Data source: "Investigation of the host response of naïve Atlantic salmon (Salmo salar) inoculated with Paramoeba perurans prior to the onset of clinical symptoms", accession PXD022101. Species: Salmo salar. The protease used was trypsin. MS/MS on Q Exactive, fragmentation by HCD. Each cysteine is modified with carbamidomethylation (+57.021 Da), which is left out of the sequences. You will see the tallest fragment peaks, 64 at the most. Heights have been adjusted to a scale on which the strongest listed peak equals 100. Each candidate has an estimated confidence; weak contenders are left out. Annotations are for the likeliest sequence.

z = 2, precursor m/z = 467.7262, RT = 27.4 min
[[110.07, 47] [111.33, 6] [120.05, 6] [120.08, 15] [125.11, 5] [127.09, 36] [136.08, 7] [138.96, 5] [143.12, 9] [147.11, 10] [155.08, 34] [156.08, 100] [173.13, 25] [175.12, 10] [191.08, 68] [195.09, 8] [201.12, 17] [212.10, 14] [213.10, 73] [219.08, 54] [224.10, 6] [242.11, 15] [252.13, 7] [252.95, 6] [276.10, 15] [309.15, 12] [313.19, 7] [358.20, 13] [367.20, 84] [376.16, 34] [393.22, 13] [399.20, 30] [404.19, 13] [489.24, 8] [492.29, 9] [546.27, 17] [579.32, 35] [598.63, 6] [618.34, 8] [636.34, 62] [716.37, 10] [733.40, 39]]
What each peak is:
156.08 y1
213.10 y2
376.16 y3
489.24 y4
546.27 y5
716.37 y7
219.08 b2
276.10 b3
195.09 y2-H2O
155.08 b2-CH4SO
212.10 b3-CH4SO
120.05 a1
191.08 a2
110.07 imm(H)
136.08 imm(Y)
Proposed peptide: M[+15.9949]AGLGLYGH, probability 0.99
Formula: C41H63N11O12S | Monoisotopic mass: 933.4378 Da | Precursor mass error: +0.0 ppm | Matched intensity: 50% | Specificity: one end was not made by the enzyme | Order taken from the database: M1-A2